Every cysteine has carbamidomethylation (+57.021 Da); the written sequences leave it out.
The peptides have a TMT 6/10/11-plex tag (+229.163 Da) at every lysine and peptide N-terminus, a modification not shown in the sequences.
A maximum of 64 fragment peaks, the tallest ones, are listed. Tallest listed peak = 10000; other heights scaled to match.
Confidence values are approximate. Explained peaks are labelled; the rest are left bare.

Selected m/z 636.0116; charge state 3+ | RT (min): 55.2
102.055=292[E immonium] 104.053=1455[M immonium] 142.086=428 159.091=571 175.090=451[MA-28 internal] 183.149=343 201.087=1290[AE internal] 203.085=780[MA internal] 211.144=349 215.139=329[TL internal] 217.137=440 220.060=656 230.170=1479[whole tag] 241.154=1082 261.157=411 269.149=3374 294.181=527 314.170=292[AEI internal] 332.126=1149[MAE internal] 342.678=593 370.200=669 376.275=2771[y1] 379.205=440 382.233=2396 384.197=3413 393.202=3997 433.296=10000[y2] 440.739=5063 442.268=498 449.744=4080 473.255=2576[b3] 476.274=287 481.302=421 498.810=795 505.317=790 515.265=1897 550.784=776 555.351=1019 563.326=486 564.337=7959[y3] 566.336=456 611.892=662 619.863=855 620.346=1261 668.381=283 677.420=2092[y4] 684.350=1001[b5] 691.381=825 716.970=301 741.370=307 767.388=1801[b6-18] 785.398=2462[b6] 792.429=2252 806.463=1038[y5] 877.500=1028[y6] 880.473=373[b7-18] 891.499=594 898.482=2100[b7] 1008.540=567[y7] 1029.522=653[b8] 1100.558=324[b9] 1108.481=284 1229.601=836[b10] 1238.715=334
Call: GADPNTLMAEIMGK [99%]
Molecular formula: C76[13C]8H142N18[15N]2O25S2 | Monoisotopic mass: 1905.0106 Da | Precursor error: +1.3 ppm | Share of listed intensity explained: 50% | Bond coverage: 10 of 13 | Order not fixed by the main ion series: G1-D3, P4-N5

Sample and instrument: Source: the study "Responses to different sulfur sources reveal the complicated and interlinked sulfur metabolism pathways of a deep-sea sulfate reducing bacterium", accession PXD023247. The analysed material came from Oceanidesulfovibrio marinus. The sample: run type: fraction series; strain: CS1; material: cells. Enzyme: trypsin. The instrument in this experiment was Q Exactive Plus; ions were fragmented by HCD.